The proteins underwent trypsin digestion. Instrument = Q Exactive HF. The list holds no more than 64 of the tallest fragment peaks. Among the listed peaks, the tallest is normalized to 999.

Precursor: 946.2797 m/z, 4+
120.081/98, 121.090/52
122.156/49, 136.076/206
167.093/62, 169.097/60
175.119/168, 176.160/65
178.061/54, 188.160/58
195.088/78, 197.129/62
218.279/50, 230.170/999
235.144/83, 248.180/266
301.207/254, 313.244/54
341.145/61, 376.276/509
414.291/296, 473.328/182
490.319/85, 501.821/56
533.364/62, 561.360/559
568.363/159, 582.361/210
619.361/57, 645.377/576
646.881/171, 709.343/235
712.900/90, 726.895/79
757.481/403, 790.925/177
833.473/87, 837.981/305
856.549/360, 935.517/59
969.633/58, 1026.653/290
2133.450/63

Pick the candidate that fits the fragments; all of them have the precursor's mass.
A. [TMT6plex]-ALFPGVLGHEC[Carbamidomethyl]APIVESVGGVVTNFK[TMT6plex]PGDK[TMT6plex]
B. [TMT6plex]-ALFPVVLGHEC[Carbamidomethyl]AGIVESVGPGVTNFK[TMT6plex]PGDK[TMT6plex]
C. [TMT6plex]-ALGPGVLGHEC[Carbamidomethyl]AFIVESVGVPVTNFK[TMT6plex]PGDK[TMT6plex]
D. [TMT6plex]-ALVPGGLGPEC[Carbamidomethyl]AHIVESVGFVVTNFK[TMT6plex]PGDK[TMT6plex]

It's B: [TMT6plex]-ALFPVVLGHEC[Carbamidomethyl]AGIVESVGPGVTNFK[TMT6plex]PGDK[TMT6plex].

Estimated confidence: 99%
Labelled peaks: 120.081 (imm. F) | 167.093 (internal-GH-CO) | 195.088 (internal-GH) | 197.129 (internal-PV) | 230.170 (whole tag) | 301.207 (b1) | 376.276 (y1) | 414.291 (b2) | 501.821 (y5++) | 533.364 (a3) | 561.360 (b3) | 582.361 (b9++) | 645.377 (y4) | 646.881 (b10++) | 726.895 (b11++) | 757.481 (b5) | 790.925 (b13++) | 837.981 (y12++) | 856.549 (b6) | 969.633 (b7) | 1026.653 (b8)